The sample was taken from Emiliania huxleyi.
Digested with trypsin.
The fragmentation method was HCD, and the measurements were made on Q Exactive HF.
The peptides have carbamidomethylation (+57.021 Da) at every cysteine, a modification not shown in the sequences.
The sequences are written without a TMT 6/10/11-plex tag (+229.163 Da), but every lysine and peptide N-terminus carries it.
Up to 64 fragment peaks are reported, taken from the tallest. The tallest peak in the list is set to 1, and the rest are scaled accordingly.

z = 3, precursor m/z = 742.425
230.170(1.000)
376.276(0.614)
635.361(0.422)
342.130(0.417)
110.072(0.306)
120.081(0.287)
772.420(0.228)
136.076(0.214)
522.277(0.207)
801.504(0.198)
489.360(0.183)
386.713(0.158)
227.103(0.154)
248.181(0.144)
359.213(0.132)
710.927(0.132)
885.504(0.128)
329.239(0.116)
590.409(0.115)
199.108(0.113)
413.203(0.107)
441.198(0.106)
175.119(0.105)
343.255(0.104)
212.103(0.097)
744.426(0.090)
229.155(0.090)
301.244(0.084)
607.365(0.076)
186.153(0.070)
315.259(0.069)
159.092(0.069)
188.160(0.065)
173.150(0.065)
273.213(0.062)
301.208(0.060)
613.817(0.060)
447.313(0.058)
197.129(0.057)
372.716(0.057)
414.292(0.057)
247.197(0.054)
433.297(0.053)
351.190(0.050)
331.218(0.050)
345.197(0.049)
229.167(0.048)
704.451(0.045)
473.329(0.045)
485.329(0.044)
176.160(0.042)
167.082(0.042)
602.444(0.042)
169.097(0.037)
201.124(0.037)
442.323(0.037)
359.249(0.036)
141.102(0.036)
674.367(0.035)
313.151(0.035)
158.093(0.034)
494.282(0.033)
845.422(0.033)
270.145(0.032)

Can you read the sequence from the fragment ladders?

The precursor is at m/z 742.425, its charge is 3+, and its neutral mass is 2224.253 Da.

From a start of water plus a proton (19.018), the y ions read from the C-terminal end:
y1 376.276: +357.258 = K(+229.16)
y2 489.360: +113.084 = L/I
y3 590.409: +101.049 = T
y4 704.451: +114.042 = N
y5 801.504: +97.053 = P
Whole peptide (MH+) minus the last y ion: 1423.76 = a gap of unknown composition

From the N-terminus, the b series, with one proton (1.007) as its origin:
b1 359.213: +358.206 = E with the terminal +229.16
b2 522.277: +163.064 = Y
b3 635.361: +113.084 = L/I
b4 772.420: +137.059 = H
b5 885.504: +113.084 = L/I

Joining the ladders at b 885.504 and y 801.504: 539.26 = a gap of unknown composition

From these steps alone: EYLHL<gap 539.26>PNTLK. L stands for leucine or isoleucine, which have the same mass.

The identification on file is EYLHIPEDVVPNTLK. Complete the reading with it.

PEDVV weighs 539.259, for the gap of 539.26.
Total: 2224.251 Da calculated, 2224.253 Da from the precursor.

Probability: 99%
Interpreted peaks: immonium H (110.072), immonium Y (136.076), int(VP) (197.129), int(PE-28) (199.108), int(PN) (212.103), int(PE) (227.103), tag ion (230.170), int(PNT) (313.151), a1 (331.218), int(PED) (342.130), b1 (359.213), y1-17 (359.249), y1 (376.276), b4^2 (386.713), int(PEDV) (441.198), y2 (489.360), a2 (494.282), b2 (522.277), y3 (590.409), a3 (607.365), b8^2 (613.817), b3 (635.361), y4 (704.451), a4 (744.426), b4 (772.420), y5 (801.504), b5 (885.504)